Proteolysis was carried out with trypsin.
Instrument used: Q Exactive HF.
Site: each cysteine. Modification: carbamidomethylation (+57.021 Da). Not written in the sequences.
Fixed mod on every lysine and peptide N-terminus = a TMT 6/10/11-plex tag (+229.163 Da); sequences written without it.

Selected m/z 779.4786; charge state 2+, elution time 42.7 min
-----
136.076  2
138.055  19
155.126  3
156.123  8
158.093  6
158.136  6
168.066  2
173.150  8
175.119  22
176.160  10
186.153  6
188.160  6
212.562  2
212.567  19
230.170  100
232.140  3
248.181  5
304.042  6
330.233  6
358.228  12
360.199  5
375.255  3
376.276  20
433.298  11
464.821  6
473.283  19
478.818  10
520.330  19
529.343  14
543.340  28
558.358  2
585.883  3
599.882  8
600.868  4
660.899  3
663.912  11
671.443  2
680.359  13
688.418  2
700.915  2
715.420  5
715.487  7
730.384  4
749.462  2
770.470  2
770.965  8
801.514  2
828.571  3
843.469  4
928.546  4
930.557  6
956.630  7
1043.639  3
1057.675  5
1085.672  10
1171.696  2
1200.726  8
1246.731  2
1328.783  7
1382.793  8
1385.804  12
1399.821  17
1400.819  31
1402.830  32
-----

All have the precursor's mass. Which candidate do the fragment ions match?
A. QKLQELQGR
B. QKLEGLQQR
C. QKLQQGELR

QKLQELQGR (A). Matches among the b and y ions: 17 for A, 8 for B and 10 for C.

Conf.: near certain
Annotation: y1-NH3 (158.093); y1 (175.119); whole tag (230.170); y2 (232.140); a1 (330.233); b1 (358.228); y3 (360.199); y4 (473.283); b4 2+ (478.818); b5 2+ (543.340); b6 2+ (599.882); y8 2+ (600.868); b7 2+ (663.912); b2 (715.487); y6 (730.384); precursor-H2O 2+ (770.470); precursor-NH3 2+ (770.965); b3 (828.571); y7 (843.469); b4 (956.630); a5 (1057.675); b5 (1085.672); y8 (1200.726)